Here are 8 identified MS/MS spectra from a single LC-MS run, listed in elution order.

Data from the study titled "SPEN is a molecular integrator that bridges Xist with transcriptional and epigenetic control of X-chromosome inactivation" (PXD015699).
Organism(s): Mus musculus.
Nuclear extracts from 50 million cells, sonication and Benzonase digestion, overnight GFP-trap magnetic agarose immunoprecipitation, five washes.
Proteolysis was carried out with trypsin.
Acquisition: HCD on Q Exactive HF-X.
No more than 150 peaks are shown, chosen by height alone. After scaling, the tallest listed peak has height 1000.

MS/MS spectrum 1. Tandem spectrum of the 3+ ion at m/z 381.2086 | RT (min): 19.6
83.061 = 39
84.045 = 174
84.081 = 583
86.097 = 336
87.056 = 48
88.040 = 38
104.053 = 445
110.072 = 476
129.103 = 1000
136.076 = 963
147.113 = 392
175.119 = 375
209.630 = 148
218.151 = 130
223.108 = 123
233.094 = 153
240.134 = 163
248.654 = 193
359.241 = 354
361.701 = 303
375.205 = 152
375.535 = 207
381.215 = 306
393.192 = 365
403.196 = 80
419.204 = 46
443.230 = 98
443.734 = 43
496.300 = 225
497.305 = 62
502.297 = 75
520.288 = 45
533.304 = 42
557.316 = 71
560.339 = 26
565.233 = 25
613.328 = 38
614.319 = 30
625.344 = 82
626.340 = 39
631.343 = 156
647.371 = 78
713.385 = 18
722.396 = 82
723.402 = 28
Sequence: QKYPEHAIR - 0.99
PTMs: none
Monoisotopic mass: 1140.6040 Da
Share of listed intensity explained: 56%
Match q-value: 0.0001
Protein's organism: Mus musculus
Identified fragments: Y immonium (136.076), K-NH3 immonium (84.081), H immonium (110.072), y1 (175.119), y3 (359.241), L/I immonium (86.097), y6²⁺ (361.701), y4 (496.300), parent-NH3³⁺ (375.535), y4²⁺ (248.654), E-H2O immonium (84.045), b2-NH3 (240.134), parent-H2O³⁺ (375.205), y7²⁺ (443.230), y6 (722.396), y5 (625.344), b3-NH3 (403.196), y4 13C (497.305), y7²⁺ 13C (443.734), y6 13C (723.402)

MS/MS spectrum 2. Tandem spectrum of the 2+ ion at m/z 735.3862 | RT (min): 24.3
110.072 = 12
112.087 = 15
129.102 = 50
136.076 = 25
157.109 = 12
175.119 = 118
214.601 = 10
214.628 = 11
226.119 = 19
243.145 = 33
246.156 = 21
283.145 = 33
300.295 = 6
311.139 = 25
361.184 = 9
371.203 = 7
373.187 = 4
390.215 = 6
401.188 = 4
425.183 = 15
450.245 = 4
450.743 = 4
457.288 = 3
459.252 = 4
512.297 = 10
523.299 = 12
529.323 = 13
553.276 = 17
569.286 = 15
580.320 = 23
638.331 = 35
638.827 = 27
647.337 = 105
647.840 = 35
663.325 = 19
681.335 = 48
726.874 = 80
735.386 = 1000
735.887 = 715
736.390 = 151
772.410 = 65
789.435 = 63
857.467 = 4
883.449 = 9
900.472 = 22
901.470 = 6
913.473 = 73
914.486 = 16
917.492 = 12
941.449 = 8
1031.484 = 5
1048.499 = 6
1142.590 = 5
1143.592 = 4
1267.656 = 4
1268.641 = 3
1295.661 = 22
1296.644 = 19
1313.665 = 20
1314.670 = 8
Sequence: YFNKQPYPTRR - 0.99
PTMs: none
Monoisotopic mass: 1468.7575 Da
Share of listed intensity explained: 83%
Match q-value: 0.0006
Protein's organism: Mus musculus
Identified fragments: parent²⁺ (735.386), parent²⁺ 13C (735.887), parent²⁺ 13C2 (736.390), y1 (175.119), parent-NH3²⁺ (726.874), y6-NH3 (772.410), y6 (789.435), b5 (681.335), a2 (283.145), internal-NK (243.145), Y immonium (136.076), b2 (311.139), y9²⁺ (580.320), y7-NH3 (900.472), b10 (1295.661), internal-QP (226.119), b5-H2O (663.325), b4 (553.276), R-NH3 immonium (112.087), b3 (425.183), y4 (529.323), y7 (917.492), y8²⁺ (523.299), y1-H2O (157.109), y4-NH3 (512.297), b7 (941.449), internal-NKQ (371.203), internal-FNK (390.215), y7-NH3 13C (901.470), y7²⁺ (459.252), y7-NH3²⁺ (450.743), y7-H2O²⁺ (450.245), a10 (1267.656)

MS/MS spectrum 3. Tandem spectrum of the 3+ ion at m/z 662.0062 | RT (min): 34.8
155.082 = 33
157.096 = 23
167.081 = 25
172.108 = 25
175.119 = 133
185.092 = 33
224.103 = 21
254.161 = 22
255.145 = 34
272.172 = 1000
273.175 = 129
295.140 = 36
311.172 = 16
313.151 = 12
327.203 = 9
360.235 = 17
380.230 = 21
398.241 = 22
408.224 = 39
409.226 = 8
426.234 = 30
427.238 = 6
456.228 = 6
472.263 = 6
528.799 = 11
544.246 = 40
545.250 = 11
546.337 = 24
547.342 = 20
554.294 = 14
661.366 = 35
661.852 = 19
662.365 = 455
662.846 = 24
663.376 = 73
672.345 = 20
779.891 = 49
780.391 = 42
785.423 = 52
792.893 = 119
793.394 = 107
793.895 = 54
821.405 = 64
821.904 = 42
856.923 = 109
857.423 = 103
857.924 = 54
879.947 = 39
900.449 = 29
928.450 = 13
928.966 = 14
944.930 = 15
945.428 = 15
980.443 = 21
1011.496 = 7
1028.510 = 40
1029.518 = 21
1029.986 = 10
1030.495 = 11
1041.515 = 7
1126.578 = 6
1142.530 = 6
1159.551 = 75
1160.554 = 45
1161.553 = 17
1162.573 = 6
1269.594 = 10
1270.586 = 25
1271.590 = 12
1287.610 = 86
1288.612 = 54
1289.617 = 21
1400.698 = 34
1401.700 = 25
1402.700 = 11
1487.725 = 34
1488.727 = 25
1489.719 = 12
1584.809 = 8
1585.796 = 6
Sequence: AGPSLQMQDLKGTNRDPR - 0.90
PTMs: none
Monoisotopic mass: 1982.9956 Da
Share of listed intensity explained: 50%
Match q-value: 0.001
Protein's organism: Mus musculus
Identified fragments: y2 (272.172), y1 (175.119), y2 13C (273.175), b16²⁺ (856.923), b16²⁺ 13C (857.423), b16²⁺ 13C2 (857.924), y13²⁺ (779.891), y13²⁺ 13C (780.391), b5-H2O (408.224), y15²⁺ (879.947), b4-H2O (295.140), y2-NH3 (255.145), internal-GP (155.082), internal-PS (185.092), b5 (426.234), internal-PS-H2O (167.081), internal-PS-CO (157.096), y2-H2O (254.161), a5 (398.241), b6 (554.294), b4 (313.151), y9²⁺ (528.799), b5-H2O 13C (409.226), b5 13C (427.238)

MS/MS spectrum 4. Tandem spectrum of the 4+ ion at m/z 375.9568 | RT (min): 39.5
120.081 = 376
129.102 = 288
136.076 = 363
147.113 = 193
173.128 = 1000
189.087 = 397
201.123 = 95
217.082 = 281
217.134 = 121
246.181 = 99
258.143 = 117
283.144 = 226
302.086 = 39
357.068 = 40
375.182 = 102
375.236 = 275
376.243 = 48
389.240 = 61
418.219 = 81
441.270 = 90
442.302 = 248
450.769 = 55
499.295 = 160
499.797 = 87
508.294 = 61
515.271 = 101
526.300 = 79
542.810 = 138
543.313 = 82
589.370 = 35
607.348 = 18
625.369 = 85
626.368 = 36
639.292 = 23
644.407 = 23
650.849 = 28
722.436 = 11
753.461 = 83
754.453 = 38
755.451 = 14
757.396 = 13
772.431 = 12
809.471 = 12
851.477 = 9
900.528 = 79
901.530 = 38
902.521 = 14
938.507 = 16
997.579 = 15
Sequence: SLSESPFKVHLEK - 0.99
PTMs: none
Monoisotopic mass: 1499.7984 Da
Share of listed intensity explained: 65%
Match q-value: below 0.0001
Protein's organism: Mus musculus
Identified fragments: a2 (173.128), internal-SE-CO (189.087), F immonium (120.081), y1-H2O (129.102), internal-SE (217.082), y1 (147.113), y8²⁺ (499.295), y9²⁺ (542.810), y2-H2O (258.143), b2 (201.123), y8²⁺ 13C (499.797), y5 (625.369), y6 (753.461), y9²⁺ 13C (543.313), y7 (900.528), y4 (526.300), y4-H2O (508.294), y3 (389.240), y7²⁺ (450.769), y7 13C (901.530), y5 13C (626.368), y11²⁺ (650.849), y8 (997.579), internal-PFKVHL (722.436)

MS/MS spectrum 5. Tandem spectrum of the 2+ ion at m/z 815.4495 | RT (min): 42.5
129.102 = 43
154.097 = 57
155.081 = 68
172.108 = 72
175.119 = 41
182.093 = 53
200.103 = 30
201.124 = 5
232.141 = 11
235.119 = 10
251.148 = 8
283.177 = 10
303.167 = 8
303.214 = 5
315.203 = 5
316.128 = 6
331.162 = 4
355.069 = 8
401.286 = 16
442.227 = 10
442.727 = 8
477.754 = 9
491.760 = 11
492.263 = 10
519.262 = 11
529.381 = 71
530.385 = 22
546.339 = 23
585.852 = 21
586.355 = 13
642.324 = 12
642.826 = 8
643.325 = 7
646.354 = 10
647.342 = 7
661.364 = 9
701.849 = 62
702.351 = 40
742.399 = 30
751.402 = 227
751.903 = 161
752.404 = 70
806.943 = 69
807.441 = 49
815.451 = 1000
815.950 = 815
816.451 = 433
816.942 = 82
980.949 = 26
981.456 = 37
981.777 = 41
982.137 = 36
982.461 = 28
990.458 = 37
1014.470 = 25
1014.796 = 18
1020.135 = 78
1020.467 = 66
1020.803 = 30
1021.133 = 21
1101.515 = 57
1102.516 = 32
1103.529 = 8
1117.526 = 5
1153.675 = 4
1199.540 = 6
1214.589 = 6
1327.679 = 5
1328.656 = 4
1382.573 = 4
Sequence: SSGVEGRDVVDLIRK - 0.90
PTMs: none
Monoisotopic mass: 1628.8846 Da
Share of listed intensity explained: 62%
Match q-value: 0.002
Protein's organism: Mus musculus
Identified fragments: parent²⁺ (815.451), parent²⁺ 13C (815.950), parent²⁺ 13C2 (816.451), y4 (529.381), parent-NH3²⁺ (806.943), b11 (1101.515), parent-NH3²⁺ 13C (807.441), y1-H2O (129.102), b11 13C (1102.516), b14²⁺ (742.399), y4 13C (530.385), y10²⁺ (585.852), y10²⁺ 13C (586.355), b11 13C2 (1103.529), a4 (303.167), b12 (1214.589), y2 (303.214), b13 (1327.679), y10-NH3 (1153.675), b4 (331.162)

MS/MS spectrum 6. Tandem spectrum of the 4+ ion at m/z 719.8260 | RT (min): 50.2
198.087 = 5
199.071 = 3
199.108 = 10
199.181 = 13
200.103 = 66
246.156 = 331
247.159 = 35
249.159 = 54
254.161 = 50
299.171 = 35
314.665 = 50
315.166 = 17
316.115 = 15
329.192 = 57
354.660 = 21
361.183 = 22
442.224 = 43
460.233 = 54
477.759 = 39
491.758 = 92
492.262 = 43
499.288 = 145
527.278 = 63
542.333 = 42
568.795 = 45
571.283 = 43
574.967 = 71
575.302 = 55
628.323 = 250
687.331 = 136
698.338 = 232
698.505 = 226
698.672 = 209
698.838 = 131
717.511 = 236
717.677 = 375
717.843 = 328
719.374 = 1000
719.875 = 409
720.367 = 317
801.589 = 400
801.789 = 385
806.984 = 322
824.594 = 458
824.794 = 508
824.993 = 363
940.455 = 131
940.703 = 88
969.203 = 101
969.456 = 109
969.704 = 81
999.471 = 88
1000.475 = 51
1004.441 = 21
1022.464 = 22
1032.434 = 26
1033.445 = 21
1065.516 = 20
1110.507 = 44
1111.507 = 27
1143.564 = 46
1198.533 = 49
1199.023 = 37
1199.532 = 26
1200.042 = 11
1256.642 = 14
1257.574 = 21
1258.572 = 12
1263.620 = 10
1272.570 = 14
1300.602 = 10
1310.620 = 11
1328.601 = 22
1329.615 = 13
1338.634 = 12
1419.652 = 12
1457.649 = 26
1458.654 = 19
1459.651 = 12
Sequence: RPKPEEDEEFAEFSGEEGANPAMGPR - 0.90
PTMs: none
Monoisotopic mass: 2875.2719 Da
Share of listed intensity explained: 10%
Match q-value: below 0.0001
Protein's organism: Mus musculus
Identified fragments: y6 (628.323), y10 (999.471), y3 (329.192), y4 (460.233), y10 13C (1000.475), b2 (254.161), y6²⁺ (314.665), b9 (1110.507), y4-H2O (442.224), b9 13C (1111.507), b12 (1457.649), b18²⁺ (1032.434), b11 (1328.601), b10 (1257.574), y19-NH3²⁺ (1004.441), b12 13C (1458.654), y6²⁺ 13C (315.166), y13 (1272.570), b11 13C (1329.615), y14 (1419.652), b10 13C (1258.572), b12 13C2 (1459.651), b11-H2O (1310.620)

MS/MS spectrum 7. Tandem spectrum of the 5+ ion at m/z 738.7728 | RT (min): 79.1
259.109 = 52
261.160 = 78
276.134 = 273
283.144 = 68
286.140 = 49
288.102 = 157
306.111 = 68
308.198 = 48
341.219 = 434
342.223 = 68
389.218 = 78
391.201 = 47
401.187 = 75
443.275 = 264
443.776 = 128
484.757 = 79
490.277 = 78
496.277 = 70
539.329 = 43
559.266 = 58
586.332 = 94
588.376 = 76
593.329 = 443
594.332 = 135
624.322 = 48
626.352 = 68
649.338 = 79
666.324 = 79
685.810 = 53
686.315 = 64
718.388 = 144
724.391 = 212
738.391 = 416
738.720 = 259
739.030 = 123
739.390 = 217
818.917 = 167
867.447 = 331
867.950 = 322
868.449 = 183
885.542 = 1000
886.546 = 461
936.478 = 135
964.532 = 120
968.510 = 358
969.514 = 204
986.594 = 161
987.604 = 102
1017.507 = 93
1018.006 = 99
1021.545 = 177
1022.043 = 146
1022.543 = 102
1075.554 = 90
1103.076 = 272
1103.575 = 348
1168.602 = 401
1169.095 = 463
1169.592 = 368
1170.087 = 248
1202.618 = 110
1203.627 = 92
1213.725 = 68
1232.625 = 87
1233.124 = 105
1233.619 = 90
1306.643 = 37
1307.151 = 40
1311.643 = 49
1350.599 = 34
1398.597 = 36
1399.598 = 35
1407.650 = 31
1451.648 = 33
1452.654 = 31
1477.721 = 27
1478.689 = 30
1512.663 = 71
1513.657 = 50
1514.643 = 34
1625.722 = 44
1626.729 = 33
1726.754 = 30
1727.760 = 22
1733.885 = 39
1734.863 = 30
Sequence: MSSLPPLGLDPATAAAYYHPSYLAPHPFPHPAFR - 0.90
PTMs: none
Monoisotopic mass: 3688.8289 Da
Share of listed intensity explained: 28%
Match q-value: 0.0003
Protein's organism: Mus musculus
Identified fragments: internal-PPLGLD (593.329), y8 (968.510), y15²⁺ (867.447), y15²⁺ 13C (867.950), y6 (724.391), y8 13C (969.514), y15²⁺ 13C2 (868.449), y14²⁺ (818.917), b3-H2O (288.102), internal-PPLGLD 13C (594.332), y10 (1202.618), y17²⁺ 13C (1018.006), y17²⁺ (1017.507), y10 13C (1203.627), y8²⁺ (484.757), y4 (490.277), b4-H2O (401.187), internal-PLGLD (496.277), b3 (306.111), internal-GLD (286.140), internal-LPP (308.198), y16³⁺ (624.322), y15 (1733.885)

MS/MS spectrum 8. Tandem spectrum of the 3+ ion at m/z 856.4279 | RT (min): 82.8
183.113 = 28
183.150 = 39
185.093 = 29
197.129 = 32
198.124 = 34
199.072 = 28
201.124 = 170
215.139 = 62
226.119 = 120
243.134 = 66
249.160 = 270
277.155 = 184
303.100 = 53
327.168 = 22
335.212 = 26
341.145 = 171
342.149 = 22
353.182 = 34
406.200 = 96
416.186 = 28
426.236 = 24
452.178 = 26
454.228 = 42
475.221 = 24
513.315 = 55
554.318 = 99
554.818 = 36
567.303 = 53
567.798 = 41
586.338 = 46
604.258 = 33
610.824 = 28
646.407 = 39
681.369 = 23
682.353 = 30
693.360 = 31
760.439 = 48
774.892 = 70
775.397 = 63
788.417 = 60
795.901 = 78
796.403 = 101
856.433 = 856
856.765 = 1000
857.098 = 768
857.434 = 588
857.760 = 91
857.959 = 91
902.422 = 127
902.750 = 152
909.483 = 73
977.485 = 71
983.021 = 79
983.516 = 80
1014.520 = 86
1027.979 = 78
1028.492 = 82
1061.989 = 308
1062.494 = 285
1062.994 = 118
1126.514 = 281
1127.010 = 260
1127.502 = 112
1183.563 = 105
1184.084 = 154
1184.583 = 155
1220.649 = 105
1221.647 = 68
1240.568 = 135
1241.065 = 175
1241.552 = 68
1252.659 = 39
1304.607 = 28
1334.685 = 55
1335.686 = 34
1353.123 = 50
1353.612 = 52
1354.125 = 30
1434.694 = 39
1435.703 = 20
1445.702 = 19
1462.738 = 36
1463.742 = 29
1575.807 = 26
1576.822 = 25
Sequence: SLSADEFEILQNPVKESNIMFR - 0.90
PTMs: none
Monoisotopic mass: 2566.2737 Da
Share of listed intensity explained: 46%
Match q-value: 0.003
Protein's organism: Mus musculus
Identified fragments: parent³⁺ 13C (856.765), parent³⁺ (856.433), parent³⁺ 13C2 (857.098), parent³⁺ 13C3 (857.434), b2 (201.124), y20²⁺ 13C (1184.583), y20²⁺ (1184.084), y10 (1220.649), y16²⁺ 13C (983.516), y16²⁺ (983.021), y15²⁺ (909.483), y10 13C (1221.647), y13²⁺ (788.417), y11 (1334.685), y12 (1462.738), y11 13C (1335.686), y12 13C (1463.742), b2-H2O (183.113), y10²⁺ (610.824), y13 (1575.807), y13 13C (1576.822), y12-NH3 (1445.702)